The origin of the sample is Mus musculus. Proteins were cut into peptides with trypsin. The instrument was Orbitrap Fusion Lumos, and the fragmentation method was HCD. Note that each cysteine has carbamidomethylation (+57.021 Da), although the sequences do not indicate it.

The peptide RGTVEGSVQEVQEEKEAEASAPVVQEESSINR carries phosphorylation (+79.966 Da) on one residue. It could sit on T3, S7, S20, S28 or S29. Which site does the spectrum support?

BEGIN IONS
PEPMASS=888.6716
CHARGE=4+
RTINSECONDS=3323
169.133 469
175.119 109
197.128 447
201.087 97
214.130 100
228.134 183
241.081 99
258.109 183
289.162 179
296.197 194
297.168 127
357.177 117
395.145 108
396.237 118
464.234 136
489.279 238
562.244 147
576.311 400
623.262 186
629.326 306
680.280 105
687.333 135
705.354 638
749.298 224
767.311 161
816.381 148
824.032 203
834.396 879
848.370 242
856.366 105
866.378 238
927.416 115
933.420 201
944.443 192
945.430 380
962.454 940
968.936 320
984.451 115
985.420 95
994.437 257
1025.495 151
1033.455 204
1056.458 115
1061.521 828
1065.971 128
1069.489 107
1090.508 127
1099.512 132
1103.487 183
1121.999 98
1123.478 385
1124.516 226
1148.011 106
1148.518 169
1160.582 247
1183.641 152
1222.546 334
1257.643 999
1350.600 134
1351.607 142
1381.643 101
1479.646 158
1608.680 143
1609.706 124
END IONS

For b3 at 395.145, b5 at 623.262 and b6 at 680.280, T3 gives a match and placement on S7 gives none. The assignment to T3 agrees with b17^2 at 968.936, b10 at 1123.478 and b11 at 1222.546, while the assignment to S20 does not. What is seen for y7 at 834.396, y8 at 962.454 and y11 at 1257.643 fits T3 and does not fit S28. T3 bears the modification, and the peptide is RGT[Phospho]VEGSVQEVQEEKEAEASAPVVQEESSINR.

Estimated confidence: very high
Peak labels:
| m/z | ion |
|---|---|
| 175.12 | y1 |
| 289.16 | y2 |
| 489.28 | y4 |
| 576.31 | y5 |
| 705.35 | y6 |
| 834.40 | y7 |
| 962.45 | y8 |
| 1061.52 | y9 |
| 1160.58 | y10 |
| 1257.64 | y11 |
| 629.33 | y11^2 |
| 214.13 | b2 |
| 395.15 | b3 |
| 623.26 | b5 |
| 680.28 | b6 |
| 767.31 | b7 |
| 866.38 | b8 |
| 994.44 | b9 |
| 1123.48 | b10 |
| 562.24 | b10^2 |
| 1222.55 | b11 |
| 1350.60 | b12 |
| 1479.65 | b13 |
| 1608.68 | b14 |
| 933.42 | b16^2 |
| 968.94 | b17^2 |
| 1033.46 | b18^2 |
| 1148.01 | b21^2 |
| 816.38 | y7-H2O |
| 944.44 | y8-H2O |
| 945.43 | y8-NH3 |
| 297.17 | b3-H3PO4 |
| 396.24 | b4-H3PO4 |
| 749.30 | b7-H2O |
| 848.37 | b8-H2O |
| 1025.50 | b10-H3PO4 |
| 1103.49 | b20-H2O^2 |
| 169.13 | internal PV-CO |
| 197.13 | internal PV |
| 201.09 | internal EA |
| 228.13 | internal VQ |
| 258.11 | internal QE |
| 296.20 | internal PVV |
| 357.18 | internal VQE |
| 1148.52 | b21^2+i |
| 1351.61 | b12+i |